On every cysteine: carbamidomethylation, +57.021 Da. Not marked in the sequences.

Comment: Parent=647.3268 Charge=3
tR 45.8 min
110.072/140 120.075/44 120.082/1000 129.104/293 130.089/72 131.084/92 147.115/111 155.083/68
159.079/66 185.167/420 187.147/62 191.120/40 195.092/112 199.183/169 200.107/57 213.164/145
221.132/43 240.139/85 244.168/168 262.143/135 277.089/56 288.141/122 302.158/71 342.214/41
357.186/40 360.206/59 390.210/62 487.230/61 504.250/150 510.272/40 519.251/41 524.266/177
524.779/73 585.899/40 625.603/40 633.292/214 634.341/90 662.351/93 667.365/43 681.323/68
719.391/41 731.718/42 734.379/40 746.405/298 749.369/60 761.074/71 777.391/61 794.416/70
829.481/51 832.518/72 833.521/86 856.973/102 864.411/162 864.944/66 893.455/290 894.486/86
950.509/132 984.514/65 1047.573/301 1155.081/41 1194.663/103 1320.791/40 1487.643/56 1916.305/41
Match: VLM[Oxidation]EKEFPGFLENQKD
Reliability: probable, 90%
Elemental formula: C87H134N20O28S | Precursor mass error: +9.7 ppm | Protein's organism: Homo sapiens
Labelled peaks: 120.08 = F immonium, 185.17 = a2, 213.16 = b2, 262.14 = y2, 390.21 = FLE internal, 504.25 = y4, 524.27 = b9 2+, 633.29 = y5, 864.41 = y14 2+, 893.46 = b7

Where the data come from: Taxon: Homo sapiens. The fragments were produced by HCD.